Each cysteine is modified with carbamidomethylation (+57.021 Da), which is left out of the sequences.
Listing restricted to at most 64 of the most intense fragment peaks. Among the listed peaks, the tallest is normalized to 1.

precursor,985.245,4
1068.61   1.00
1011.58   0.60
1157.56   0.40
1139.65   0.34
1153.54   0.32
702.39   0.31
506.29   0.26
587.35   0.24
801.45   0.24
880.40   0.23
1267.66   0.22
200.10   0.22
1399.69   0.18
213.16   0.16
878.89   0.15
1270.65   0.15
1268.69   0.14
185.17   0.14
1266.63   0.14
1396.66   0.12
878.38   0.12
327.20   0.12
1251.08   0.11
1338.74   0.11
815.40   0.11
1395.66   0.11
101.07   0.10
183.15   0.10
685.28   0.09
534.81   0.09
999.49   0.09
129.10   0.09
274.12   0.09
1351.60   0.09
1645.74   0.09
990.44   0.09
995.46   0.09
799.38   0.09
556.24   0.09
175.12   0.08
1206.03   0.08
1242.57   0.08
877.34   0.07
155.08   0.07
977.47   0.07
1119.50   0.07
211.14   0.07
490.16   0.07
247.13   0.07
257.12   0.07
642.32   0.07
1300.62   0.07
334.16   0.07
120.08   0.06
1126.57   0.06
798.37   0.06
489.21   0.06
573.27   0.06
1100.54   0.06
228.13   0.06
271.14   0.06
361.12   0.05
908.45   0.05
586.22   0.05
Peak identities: y1 (175.12), y5 (587.35), y6 (702.39), y7 (801.45), y9 (1011.58), y9^2 (506.29), y10 (1068.61), y10^2 (534.81), y11 (1139.65), y13 (1338.74), b2 (274.12), b4 (489.21), b7 (877.34), b8 (990.44), b23^2 (1251.08), b24^2 (1300.62), b23-17^2 (1242.57), internal GP (155.08), internal PL-28 (183.15), internal LV-28 (185.17), internal AQ (200.10), internal PL (211.14), internal LV (213.16), internal AGV (228.13), internal QQ (257.12), internal AQA (271.14), Imm-Q (101.07)
Possible identities:
1) LCSQMEQLEQENQQLKEGAAGAGVAQAGPLVDGELLR: 90%
Modified residues: only the fixed ones
Molecular formula: C164H273N49O59S2
Calculated monoisotopic mass: 3936.9310 Da
Organism: Homo sapiens
Stretches of unproven order: L1-C2, S3-Q4, M5-Q7, E9-G23, A25-Q26, P29-L30, G33-L36

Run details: Sample organism: Homo sapiens. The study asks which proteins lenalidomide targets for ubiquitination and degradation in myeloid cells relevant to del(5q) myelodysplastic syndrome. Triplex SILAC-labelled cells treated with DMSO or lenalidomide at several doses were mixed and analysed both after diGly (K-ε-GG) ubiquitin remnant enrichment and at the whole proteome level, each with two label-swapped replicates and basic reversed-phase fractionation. The sample: extract: whole proteome; method: triplex SILAC (light/medium/heavy), basic reversed-phase fractionation, Q Exactive; silac mix: light DMSO, medium lenalidomide 1 uM, heavy lenalidomide 10 uM; fraction: 05. Protease: trypsin. Fragmentation = HCD.